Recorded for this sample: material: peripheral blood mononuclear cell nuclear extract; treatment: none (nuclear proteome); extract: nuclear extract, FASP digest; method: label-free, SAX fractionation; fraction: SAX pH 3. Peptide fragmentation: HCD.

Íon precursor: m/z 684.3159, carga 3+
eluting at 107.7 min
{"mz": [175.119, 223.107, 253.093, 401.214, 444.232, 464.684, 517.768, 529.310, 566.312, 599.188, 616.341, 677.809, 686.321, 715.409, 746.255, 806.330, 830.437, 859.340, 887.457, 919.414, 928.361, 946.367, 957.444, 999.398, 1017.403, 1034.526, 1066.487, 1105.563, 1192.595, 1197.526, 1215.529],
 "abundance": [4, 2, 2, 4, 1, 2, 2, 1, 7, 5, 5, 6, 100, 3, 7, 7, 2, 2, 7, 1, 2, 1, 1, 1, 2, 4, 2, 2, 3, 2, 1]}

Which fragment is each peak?
887.457 is y8+ | 746.255 is b6+ | 599.188 is b5+ | 616.341 is y5+ | 1034.526 is y9+ | 401.214 is y3+ | 175.119 is y1+ | 715.409 is y6+ | 1192.595 is y11+ | 517.768 is y9++ | 928.361 is b8-H2O+ | 1017.403 is b9+ | 859.340 is b7+ | 464.684 is b8-H2O++ | 830.437 is y7+ | 1105.563 is y10+ | 253.093 is b2+ | 999.398 is b9-H2O+ | 444.232 is y8++ | 529.310 is y4+ | 946.367 is b8+ | 957.444 is y17++

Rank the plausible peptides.
HDDC(cam)AFLSAFGDVSKPER, probability 0.99